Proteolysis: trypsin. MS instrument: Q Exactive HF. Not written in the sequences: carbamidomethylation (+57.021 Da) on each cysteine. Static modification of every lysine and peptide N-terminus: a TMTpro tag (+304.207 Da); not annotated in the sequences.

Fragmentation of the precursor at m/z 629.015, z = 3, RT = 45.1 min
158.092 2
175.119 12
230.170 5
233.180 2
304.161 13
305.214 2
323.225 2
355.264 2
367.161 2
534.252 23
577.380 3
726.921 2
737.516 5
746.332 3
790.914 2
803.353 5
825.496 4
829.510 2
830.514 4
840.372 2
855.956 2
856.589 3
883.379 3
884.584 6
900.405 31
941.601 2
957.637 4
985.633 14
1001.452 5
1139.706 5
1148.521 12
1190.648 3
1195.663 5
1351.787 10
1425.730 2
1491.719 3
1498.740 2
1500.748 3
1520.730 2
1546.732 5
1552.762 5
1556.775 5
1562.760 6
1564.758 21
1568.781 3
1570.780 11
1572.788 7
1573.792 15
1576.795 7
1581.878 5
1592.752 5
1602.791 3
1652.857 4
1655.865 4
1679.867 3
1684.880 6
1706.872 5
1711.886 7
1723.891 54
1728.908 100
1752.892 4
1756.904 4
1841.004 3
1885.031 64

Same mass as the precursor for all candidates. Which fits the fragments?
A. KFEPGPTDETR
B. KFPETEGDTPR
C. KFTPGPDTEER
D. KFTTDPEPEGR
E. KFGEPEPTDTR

C, that is, KFTPGPDTEER. Matches among the b and y ions: 6 for A, 6 for B, 16 for C, 8 for D and 7 for E.

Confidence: 99%
Peak labels: y1 (175.119), y2 (304.161), y4 (534.252), y6 (746.332), y7 (803.353), y8 (900.405), y9 (1001.452), y10 (1148.521), b1 (737.516), b2 (884.584), b3 (985.633), b5 (1139.706), b7 (1351.787), b8^2 (726.921), b9 (1581.878), b10^2 (855.956), y1-NH3 (158.092), y8-NH3 (883.379), a2 (856.589), a3 (957.637), precursor (1885.031), PGPD internal (367.161), whole tag (305.214)